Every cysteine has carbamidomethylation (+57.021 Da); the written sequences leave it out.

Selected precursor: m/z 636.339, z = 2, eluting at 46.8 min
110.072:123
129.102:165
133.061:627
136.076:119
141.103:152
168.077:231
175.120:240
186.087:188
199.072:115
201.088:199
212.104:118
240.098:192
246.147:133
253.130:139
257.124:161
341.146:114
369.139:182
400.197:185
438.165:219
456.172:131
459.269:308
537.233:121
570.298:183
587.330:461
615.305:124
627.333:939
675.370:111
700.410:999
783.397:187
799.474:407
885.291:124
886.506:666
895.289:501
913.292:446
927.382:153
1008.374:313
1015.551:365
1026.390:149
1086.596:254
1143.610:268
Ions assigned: 175.12: y1 +R, 459.27: y4 +NGL, 587.33: y5 +Q, 700.41: y6 +L, 799.47: y7 +V, 886.51: y8 +S, 1015.55: y9 +E, 1086.60: y10 +A, 1143.61: y11 +G, 186.09: b2 +QG, 257.12: b3 +A, 570.30: y5-NH3, 168.08: b2-H2O, 240.10: b3-NH3, 369.14: b4-NH3, 456.17: b5-NH3, 627.33: precursor-H2O++, 201.09: AE internal
Proposed peptides:
1. QGAESVLQNGLR 99%
Mods: none
Chemical formula: C52H90N18O19
Intensity explained: 59%
Bonds covered: 9 of 11

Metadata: Biological source: Homo sapiens. Recorded for this sample: material: laser-microdissected kidney biopsy tissue (FFPE); clinical group: idiopathic nephrotic syndrome. The protease used was trypsin. Acquisition: HCD on Orbitrap Exploris 480.